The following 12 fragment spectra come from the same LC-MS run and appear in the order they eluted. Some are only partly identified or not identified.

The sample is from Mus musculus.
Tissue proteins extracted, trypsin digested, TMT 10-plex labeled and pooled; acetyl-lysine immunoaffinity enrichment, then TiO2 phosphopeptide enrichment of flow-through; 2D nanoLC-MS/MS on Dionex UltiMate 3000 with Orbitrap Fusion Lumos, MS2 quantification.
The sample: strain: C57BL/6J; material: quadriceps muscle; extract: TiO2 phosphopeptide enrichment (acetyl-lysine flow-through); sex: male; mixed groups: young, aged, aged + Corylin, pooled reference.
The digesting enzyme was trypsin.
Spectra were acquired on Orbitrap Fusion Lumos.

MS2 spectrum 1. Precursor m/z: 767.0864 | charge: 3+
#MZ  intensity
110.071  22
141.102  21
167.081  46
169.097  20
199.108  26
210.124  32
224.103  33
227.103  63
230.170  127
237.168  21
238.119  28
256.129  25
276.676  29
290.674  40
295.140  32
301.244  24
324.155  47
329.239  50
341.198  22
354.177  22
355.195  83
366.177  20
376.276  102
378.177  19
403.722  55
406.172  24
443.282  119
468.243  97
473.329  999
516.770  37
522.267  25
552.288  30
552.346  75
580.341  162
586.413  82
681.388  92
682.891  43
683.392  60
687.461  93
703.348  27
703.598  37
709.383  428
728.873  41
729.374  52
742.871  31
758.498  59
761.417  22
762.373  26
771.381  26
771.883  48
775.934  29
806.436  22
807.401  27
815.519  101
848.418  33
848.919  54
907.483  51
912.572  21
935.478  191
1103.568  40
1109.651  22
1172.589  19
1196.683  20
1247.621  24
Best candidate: (tmt)-VNHEPEPASGAS(-h2o)PGATIPK(tmt)
Confidence in the match: 85%
Could also be: anything else, probability 15%
PTMs: a TMT 6/10/11-plex tag on the N-terminus, dehydration on S12 and a TMT 6/10/11-plex tag on K19 | Chemical formula: C96[13C]8H165N25[15N]2O31 | Mass error: -0.0 ppm | Organism: Mus musculus
Ion assignments: y2 at 473.329; b4 at 709.383; b6 at 935.478; b3 at 580.341; whole tag at 230.170; b2 at 443.282; y1 at 376.276; y6 at 815.519; b6²⁺ at 468.243; y4 at 687.461; a4 at 681.388; b4²⁺ at 355.195; y3 at 586.413; a3 at 552.346; int EP at 227.103; y13²⁺ isotope at 683.392; y5 at 758.498; b5²⁺ at 403.722; b16-H2O²⁺ isotope at 848.919; a6 at 907.483; b1 at 329.239; b14²⁺ isotope at 771.883; int PEP at 324.155; int S(-h2o)P at 167.081; y13²⁺ at 682.891; b8 at 1103.568; b3²⁺ at 290.674; b7²⁺ at 516.770; b16-H2O²⁺ at 848.418; int S(-h2o)PG at 224.103; int GAS(-h2o)P at 295.140; b13²⁺ at 742.871; b8²⁺ at 552.288; int AS(-h2o)P at 238.119; b14²⁺ at 771.381; int EP-CO at 199.108; b14-H2O²⁺ at 762.373; int PAS at 256.129; a1 at 301.244; b10 at 1247.621; y10 at 1109.651; b5 at 806.436; prec-NH3³⁺ at 761.417; H immonium at 110.071; int PA-CO at 141.102; y7 at 912.572; y2²⁺ at 237.168; int PA at 169.097; y11 at 1196.683; b9-H2O at 1172.589

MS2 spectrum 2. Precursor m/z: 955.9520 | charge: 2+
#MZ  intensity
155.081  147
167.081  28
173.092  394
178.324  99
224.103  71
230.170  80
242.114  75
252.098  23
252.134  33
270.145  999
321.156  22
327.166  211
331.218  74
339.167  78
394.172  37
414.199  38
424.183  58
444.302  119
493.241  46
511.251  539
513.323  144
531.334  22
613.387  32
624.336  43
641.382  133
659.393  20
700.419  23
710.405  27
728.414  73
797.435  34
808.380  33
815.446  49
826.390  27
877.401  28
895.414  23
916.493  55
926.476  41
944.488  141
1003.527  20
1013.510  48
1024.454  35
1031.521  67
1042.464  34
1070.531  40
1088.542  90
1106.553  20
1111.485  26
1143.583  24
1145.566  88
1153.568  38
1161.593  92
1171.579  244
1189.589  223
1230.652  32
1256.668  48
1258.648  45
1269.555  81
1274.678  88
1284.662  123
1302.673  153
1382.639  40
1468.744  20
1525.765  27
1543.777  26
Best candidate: (tmt)-TLSQS(ph)SESGTLPSGPPG
Confidence in the match: 70%
Could also be: (tmt)-TLS(ph)QSSESGTLPSGPPG, probability 30%
Same sequence; the site is what is uncertain.
Organism: Mus musculus
Ion assignments (first sequence): y3 at 270.145; y6 at 511.251; y2 at 173.092; b10-H3PO4 at 1189.589; y4 at 327.166; b11-H3PO4 at 1302.673; y2-H2O at 155.081; b3-H2O at 513.323; b7-H3PO4 at 944.488; b4-H2O at 641.382; b2 at 444.302; b9-H3PO4 at 1088.542; b10-H2O at 1269.555; whole tag at 230.170; int PSGP at 339.167; int PSG at 242.114; b1 at 331.218; b5-H3PO4 at 728.414; int PSG-H2O at 224.103; b8-H3PO4 at 1031.521; b6-H3PO4 at 815.446; y6-H2O at 493.241; y7 at 624.336; b11-H2O at 1382.639; y5 at 414.199; b7-H2O at 1024.454; b7 at 1042.464; y3-H2O at 252.134; b5-H2O at 808.380; b5 at 826.390; b8-H2O at 1111.485; b14-H3PO4 at 1543.777; b6-H2O at 895.414; b3 at 531.334; b4 at 659.393

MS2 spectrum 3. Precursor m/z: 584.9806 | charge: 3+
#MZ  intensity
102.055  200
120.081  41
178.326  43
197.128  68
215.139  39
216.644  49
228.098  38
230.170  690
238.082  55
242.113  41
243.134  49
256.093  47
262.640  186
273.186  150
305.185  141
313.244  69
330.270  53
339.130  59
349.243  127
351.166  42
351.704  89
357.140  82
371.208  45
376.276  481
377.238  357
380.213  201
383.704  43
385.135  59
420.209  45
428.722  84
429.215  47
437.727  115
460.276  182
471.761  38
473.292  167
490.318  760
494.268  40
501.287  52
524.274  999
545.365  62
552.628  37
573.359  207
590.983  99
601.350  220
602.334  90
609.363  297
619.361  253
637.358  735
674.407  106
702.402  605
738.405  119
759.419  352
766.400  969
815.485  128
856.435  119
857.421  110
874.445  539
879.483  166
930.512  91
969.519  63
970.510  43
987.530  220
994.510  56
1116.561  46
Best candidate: (tmt)-FM(ox)IELDGT(-h2o)ENK(tmt)
Confidence in the match: 90%
PTMs: a TMT 6/10/11-plex tag on the N-terminus, oxidation on M2, dehydration on T8 and a TMT 6/10/11-plex tag on K11 | Chemical formula: C72[13C]8H127N15[15N]2O24S | Mass error: +1.7 ppm | Organism: Mus musculus
Ion assignments: b2 at 524.274; b4 at 766.400; y2 at 490.318; b3 at 637.358; whole tag at 230.170; y4 at 702.402; y6 at 874.445; y1 at 376.276; b1 at 377.238; y5 at 759.419; a3 at 609.363; y3 at 619.361; y7 at 987.530; y3-H2O at 601.350; b3-CH4SO at 573.359; y5²⁺ at 380.213; E immonium at 102.055; b2-CH4SO at 460.276; y2-NH3 at 473.292; b5 at 879.483; b5-CH4SO at 815.485; a1 at 349.243; y6-H2O at 856.435; a4 at 738.405; y6²⁺ at 437.727; y6-NH3 at 857.421; b6-CH4SO at 930.512; y3-NH3 at 602.334; y4²⁺ at 351.704; y6-H2O²⁺ at 428.722; y7-H2O at 969.519; int DGT(-h2o)E at 385.135; b6 at 994.510; int DGT(-h2o)-H2O at 238.082; int IE at 243.134; y6-NH3²⁺ at 429.215; int DGT(-h2o) at 256.093; y5-H2O²⁺ at 371.208; y7-NH3 at 970.510; F immonium at 120.081; y7²⁺ at 494.268; int IE-CO at 215.139

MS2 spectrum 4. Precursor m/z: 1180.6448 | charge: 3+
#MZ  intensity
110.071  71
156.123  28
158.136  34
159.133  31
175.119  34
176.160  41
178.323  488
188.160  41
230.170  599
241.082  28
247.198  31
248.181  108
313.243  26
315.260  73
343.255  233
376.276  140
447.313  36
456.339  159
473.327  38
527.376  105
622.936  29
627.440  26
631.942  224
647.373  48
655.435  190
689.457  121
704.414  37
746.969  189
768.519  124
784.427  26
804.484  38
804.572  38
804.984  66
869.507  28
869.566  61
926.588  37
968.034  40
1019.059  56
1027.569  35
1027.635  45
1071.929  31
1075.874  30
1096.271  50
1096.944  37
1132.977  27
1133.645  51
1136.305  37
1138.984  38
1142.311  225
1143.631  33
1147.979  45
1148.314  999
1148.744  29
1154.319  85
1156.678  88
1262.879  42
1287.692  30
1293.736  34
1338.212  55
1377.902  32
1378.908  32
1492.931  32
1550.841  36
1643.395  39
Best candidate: (tmt)-ILAQITGTEHLTES(ph)ENDN(deam)TK(tmt)K(tmt)AK(tmt) picked at isotope +1
Confidence in the match: 90%
PTMs: a TMT 6/10/11-plex tag on the N-terminus, phosphorylation on S14, deamidation on N18, a TMT 6/10/11-plex tag on K20, a TMT 6/10/11-plex tag on K21 and a TMT 6/10/11-plex tag on K23 | Chemical formula: C139[13C]16H261N34[15N]4O52P
Ion assignments: whole tag at 230.170; b1 at 343.255; y5²⁺ at 631.942; b4 at 655.435; y7²⁺ at 746.969; b2 at 456.339; y1 at 376.276; b5 at 768.519; y6²⁺ at 689.457; b3 at 527.376; b9 at 1156.678; a1 at 315.260; H immonium at 110.071; b6 at 869.566; b10²⁺ at 647.373; b8 at 1027.635; y5 at 1262.879; y3 at 804.572; b7 at 926.588; y2 at 447.313; b10 at 1293.736; y7 at 1492.931; y6 isotope at 1378.908; y6 at 1377.902; y5-H2O²⁺ at 622.936; a4 at 627.440

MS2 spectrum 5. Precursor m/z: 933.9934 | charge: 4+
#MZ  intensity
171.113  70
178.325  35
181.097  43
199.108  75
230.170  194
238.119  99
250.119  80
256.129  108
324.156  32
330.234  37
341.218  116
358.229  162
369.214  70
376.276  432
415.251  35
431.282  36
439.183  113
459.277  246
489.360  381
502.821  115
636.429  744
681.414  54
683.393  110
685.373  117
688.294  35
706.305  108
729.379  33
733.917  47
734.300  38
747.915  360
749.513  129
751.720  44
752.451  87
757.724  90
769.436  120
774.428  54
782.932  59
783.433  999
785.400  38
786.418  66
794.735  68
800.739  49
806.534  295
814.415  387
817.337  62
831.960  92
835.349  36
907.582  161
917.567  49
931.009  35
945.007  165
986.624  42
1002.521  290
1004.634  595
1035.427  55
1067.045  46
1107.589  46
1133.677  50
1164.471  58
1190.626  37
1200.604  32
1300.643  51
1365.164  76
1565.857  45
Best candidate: (tmt)-QTPEEPPK(tmt)EAPPEDQ(-nh3)SPTAEEPTGIFLK(tmt)
Confidence in the match: 70%
Could also be: anything else, probability 30%
Ion assignments: b10²⁺ at 783.433; y3 at 636.429; y7 at 1004.634; y1 at 376.276; b5 at 814.415; y2 at 489.360; b9²⁺ at 747.915; y5 at 806.534; b14²⁺ at 1002.521; b2 at 459.277; whole tag at 230.170; b13²⁺ at 945.007; b1 at 358.229; y6 at 907.582; y4 at 749.513; b4 at 685.373; y7²⁺ at 502.821; int PPED at 439.183; b8²⁺ at 683.393; int PTG at 256.129; int PTG-H2O at 238.119; b11²⁺ at 831.960; int PPK(tmt)EA at 752.451; b21²⁺ at 1365.164; int TP at 199.108; int PTGI at 369.214; int GI at 171.113; a5 at 786.418; int EPPK(tmt) at 681.414; b10-H2O²⁺ at 774.428; b20²⁺ at 1300.643; y8 at 1133.677; b10 at 1565.857; int TP-H2O at 181.097; y7-H2O at 986.624; a1 at 330.234; a2 at 431.282; b18²⁺ at 1200.604; int EPP at 324.156

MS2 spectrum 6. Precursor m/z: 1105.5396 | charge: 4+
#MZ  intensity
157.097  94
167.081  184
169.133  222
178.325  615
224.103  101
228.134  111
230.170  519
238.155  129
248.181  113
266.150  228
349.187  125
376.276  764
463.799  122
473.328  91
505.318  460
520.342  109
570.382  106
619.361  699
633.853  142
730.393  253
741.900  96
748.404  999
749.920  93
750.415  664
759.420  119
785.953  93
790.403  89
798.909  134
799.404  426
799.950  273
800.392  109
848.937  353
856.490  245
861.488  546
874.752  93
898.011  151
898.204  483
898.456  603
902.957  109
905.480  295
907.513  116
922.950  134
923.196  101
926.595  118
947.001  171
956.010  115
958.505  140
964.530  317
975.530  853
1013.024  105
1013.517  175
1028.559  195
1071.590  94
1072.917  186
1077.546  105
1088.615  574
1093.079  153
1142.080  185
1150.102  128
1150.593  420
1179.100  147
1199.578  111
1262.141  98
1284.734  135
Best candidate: (tmt)-K(tmt)RNS(ph)LESQ(deam)DVLTNQEDGPSISES(ph)PVLNIENEK(tmt) picked at isotope +1
Confidence in the match: 90%
PTMs: a TMT 6/10/11-plex tag on the N-terminus, a TMT 6/10/11-plex tag on K1, phosphorylation on S4, deamidation on Q8, phosphorylation on S23 and a TMT 6/10/11-plex tag on K32 | Chemical formula: C172[13C]12H306N45[15N]3O72P2 | Organism: Mus musculus
Ion assignments: y4 at 748.404; y6 at 975.530; y1 at 376.276; y3 at 619.361; b9-H3PO4²⁺ at 750.415; y7 at 1088.615; y5 at 861.488; whole tag at 230.170; y2 at 505.318; b9²⁺ at 799.404; b10²⁺ at 848.937; b11²⁺ at 905.480; b10-H3PO4²⁺ at 799.950; y4-H2O at 730.393; b11-H3PO4²⁺ at 856.490; b12-H2O²⁺ at 947.001; b6²⁺ at 633.853; y6-NH3 at 958.505; y9 at 1284.734; b16-H3PO4²⁺ at 1150.102; b4-H3PO4²⁺ at 463.799; b4-H3PO4 at 926.595; b12²⁺ at 956.010; int LN at 228.134; b5-H3PO4²⁺ at 520.342; b13²⁺ at 1013.024; y7-NH3 at 1071.590; b9-H2O²⁺ at 790.403

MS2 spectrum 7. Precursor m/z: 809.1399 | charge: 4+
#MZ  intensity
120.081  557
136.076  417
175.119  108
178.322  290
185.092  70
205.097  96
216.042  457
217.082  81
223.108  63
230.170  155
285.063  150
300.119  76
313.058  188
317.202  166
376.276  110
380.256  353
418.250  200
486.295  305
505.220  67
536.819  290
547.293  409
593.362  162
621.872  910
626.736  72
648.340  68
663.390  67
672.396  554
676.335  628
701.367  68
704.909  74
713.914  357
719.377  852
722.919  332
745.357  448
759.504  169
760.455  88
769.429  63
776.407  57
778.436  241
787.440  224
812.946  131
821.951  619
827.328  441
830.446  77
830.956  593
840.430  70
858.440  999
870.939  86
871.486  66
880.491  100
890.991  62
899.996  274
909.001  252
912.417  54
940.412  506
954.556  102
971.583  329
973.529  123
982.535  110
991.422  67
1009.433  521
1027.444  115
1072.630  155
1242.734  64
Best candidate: (tmt)-STEEC(mmts)LS(ph)YFGVSETTGLTPDQVK(tmt)R picked at isotope +2
Confidence in the match: 40%
Could also be: (tmt)-STEEC(mmts)LSY(ph)FGVSETTGLTPDQVK(tmt)R picked at isotope +2, probability 30%; (tmt)-STEEC(mmts)LSYFGVS(ph)ETTGLTPDQVK(tmt)R picked at isotope +2, probability 15%; (tmt)-STEEC(mmts)LSYFGVSET(ph)TGLTPDQVK(tmt)R picked at isotope +2, probability 5%
Same sequence; the site is what is uncertain.
Organism: Mus musculus
Ion assignments (first sequence): y9²⁺ at 621.872; b4 at 676.335; y13-H2O²⁺ at 821.951; y13²⁺ at 830.956; F immonium at 120.081; y10²⁺ at 672.396; Y immonium at 136.076; b3 at 547.293; y11-H2O²⁺ at 713.914; y4²⁺ at 380.256; y11²⁺ at 722.919; y6 at 971.583; y6²⁺ at 486.295; y7²⁺ at 536.819; y15-H2O²⁺ at 899.996; y15²⁺ at 909.001; y12-H2O²⁺ at 778.436; y12²⁺ at 787.440; b2 at 418.250; y4 at 759.504; b1 at 317.202; y8²⁺ at 593.362; y7 at 1072.630; whole tag at 230.170; y16-H2O²⁺ at 973.529; y16²⁺ at 982.535; y1 at 175.119; y6-NH3 at 954.556; y14²⁺ at 880.491; int FG at 205.097; int SE at 217.082; a4 at 648.340; y10-H2O²⁺ at 663.390; y14-H2O²⁺ at 871.486; y9 at 1242.734

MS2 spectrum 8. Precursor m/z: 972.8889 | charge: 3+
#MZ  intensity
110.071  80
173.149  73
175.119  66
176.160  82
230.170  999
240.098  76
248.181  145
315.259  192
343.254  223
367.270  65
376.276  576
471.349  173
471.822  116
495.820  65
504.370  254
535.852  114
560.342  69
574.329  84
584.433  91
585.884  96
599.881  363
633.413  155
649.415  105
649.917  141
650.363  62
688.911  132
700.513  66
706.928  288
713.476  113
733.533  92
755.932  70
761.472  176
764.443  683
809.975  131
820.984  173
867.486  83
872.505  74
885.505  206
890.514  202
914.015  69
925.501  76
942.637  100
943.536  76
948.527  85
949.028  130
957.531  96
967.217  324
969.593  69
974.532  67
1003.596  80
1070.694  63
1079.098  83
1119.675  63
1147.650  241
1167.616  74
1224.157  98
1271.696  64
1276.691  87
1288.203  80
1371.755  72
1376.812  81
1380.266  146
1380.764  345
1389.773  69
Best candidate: IK(tmt)LEQQVDDLEGSLEQEK(tmt)K(tmt)
Confidence in the match: 99%
PTMs: a TMT 6/10/11-plex tag on K2, a TMT 6/10/11-plex tag on K18 and a TMT 6/10/11-plex tag on K19 | Chemical formula: C119[13C]12H221N28[15N]3O42 | Mass error: +0.8 ppm
Ion assignments: whole tag at 230.170; y1 at 376.276; prec-NH3³⁺ at 967.217; b2 at 471.349; y8²⁺ at 688.911; y10²⁺ at 809.975; b4 at 713.476; y2 at 733.533; b3 at 584.433; y11²⁺ at 867.486; y8 at 1376.812; b6 at 969.593; y5²⁺ at 560.342; y13²⁺ at 974.532; y2²⁺ at 367.270; y4²⁺ at 495.820; y5 at 1119.675

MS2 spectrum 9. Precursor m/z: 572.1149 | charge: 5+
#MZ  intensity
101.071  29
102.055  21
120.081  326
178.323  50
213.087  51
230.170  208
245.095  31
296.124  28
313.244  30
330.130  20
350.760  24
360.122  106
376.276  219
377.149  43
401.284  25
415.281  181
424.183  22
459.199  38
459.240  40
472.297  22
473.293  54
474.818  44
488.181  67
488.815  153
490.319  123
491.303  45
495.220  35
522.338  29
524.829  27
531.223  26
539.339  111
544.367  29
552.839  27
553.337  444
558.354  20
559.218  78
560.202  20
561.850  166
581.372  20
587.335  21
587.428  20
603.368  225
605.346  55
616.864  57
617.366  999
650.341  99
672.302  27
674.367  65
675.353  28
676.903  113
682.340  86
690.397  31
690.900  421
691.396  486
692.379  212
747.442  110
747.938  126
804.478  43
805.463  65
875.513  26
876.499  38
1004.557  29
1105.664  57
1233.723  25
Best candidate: (tmt)-K(tmt)IEFEQFLPMMQAISN(deam)NK(tmt)
Confidence in the match: 80%
Could also be: (tmt)-K(tmt)IEFEQFLPMMQAISNN(deam)K(tmt), probability 20%
Same sequence; the site is what is uncertain.
Organism: Mus musculus
Ion assignments (first sequence): b6²⁺ at 617.366; b7²⁺ isotope at 691.396; b5²⁺ at 553.337; b7²⁺ at 690.900; F immonium at 120.081; y1 at 376.276; y4 at 692.379; whole tag at 230.170; b3²⁺ at 415.281; b4²⁺ at 488.815; b8²⁺ isotope at 747.938; y2 at 490.319; b8²⁺ at 747.442; y4-H2O at 674.367; y5 at 805.463; b5 at 1105.664; y3 at 605.346; y2-NH3 at 473.293; y6 at 876.499; Q immonium at 101.071; y7 at 1004.557; y4-NH3 at 675.353; b6 at 1233.723; b2²⁺ at 350.760; E immonium at 102.055; y3-H2O at 587.335; b1 at 587.428

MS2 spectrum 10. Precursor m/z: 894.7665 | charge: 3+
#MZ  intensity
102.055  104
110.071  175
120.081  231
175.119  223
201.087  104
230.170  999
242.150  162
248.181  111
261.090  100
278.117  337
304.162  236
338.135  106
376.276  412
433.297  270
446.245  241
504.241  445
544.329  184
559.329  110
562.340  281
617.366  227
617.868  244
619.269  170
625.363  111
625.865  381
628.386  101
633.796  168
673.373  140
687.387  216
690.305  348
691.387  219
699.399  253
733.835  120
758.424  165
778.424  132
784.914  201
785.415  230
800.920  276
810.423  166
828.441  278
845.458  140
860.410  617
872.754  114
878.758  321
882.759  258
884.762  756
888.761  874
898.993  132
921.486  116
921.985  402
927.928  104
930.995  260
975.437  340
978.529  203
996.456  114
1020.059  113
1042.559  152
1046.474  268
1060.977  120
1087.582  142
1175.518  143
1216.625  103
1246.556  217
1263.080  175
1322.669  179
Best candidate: (tmt)-SELQASLEEAEASLEHEEGK(tmt) with a calcium ion in place of two protons (+37.947 Da) (unlocalised)
Confidence in the match: 90%
Organism: Mus musculus
Ion assignments: whole tag at 230.170; prec-H2O³⁺ at 888.761; y1 at 376.276; y3 at 562.340; y5 at 828.441; y2 at 433.297; b2 at 446.245; y4 at 691.387; b4 at 687.387; y3-H2O at 544.329; H immonium at 110.071; y5-H2O at 810.423; b5 at 758.424; b8 at 1087.582; y4-H2O at 673.373; b6 at 845.458; y11²⁺ at 733.835; b17²⁺ at 1060.977; b16²⁺ at 996.456; b3 at 559.329; E immonium at 102.055; b9 at 1216.625

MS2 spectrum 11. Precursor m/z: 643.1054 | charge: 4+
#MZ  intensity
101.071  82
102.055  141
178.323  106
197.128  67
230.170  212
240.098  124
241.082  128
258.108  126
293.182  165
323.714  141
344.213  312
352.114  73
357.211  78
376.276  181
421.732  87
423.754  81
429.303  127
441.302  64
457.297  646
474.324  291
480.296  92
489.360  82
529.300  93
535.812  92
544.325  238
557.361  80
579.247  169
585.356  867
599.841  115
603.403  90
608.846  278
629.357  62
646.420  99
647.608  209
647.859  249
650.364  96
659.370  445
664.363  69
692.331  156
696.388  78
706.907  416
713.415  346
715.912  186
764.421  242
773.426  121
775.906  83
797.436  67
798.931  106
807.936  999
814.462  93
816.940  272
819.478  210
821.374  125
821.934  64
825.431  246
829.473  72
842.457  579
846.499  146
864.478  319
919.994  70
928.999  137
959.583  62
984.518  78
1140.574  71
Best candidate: unidentified

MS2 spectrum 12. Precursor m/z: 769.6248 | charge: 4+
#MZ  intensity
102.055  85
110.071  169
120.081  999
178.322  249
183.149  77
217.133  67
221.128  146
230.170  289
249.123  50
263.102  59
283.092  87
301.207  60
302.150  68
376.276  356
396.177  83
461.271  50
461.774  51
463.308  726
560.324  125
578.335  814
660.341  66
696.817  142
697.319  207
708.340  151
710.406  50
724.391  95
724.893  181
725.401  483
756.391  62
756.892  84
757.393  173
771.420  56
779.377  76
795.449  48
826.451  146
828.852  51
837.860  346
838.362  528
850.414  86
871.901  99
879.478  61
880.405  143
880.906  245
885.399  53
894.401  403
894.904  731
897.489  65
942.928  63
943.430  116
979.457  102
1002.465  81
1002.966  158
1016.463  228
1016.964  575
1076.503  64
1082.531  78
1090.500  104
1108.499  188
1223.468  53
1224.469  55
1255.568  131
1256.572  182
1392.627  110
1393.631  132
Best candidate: unknown